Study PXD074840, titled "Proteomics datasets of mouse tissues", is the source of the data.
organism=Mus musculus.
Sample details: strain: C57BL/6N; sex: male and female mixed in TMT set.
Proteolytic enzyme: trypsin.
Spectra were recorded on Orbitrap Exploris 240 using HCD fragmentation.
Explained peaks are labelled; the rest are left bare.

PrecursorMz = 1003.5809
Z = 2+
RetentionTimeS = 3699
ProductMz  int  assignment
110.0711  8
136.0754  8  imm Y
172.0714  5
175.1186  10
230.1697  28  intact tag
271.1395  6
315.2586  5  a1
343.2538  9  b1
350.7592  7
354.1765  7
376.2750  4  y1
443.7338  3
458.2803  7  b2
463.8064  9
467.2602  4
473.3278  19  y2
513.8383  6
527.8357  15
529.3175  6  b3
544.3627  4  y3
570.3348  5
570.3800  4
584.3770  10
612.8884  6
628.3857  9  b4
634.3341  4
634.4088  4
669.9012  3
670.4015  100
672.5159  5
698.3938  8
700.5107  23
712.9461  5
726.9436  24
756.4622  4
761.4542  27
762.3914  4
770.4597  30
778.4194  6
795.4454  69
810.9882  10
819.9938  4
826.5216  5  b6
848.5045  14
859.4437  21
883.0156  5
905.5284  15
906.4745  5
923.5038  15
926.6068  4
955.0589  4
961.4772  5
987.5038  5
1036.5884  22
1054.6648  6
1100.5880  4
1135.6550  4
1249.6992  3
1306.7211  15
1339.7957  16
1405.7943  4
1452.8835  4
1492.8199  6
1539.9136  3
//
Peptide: [TMT6plex]-LDAVVVSTDYGLAPK[TMT6plex] [fairly high]
PTMs: a TMT 6/10/11-plex tag on the N-terminus and a TMT 6/10/11-plex tag on K15
Precursor error: -1.4 ppm
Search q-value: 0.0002
Protein match: Arylacetamide deacetylase (Aadac, Q99PG0)
Residues: 135-149
Taxon: Mus musculus
Measured neutral mass: 2005.147 Da
Order taken from the database: S7-L12
Looks chimeric with: [TMT6plex]-LK[TMT6plex]PEQLGDISVGNVLQPGAGAIM[Oxidation]AR, 3+, precursor 1003.57. Ions: y1 175.1186, y6 634.3341, b2 700.5107, y8 762.3914, y9 859.4437, b4 926.6068, y10 987.5038, b5 1054.6648, y11 1100.5880, b8 1339.7957, b9 1452.8835, b10 1539.9136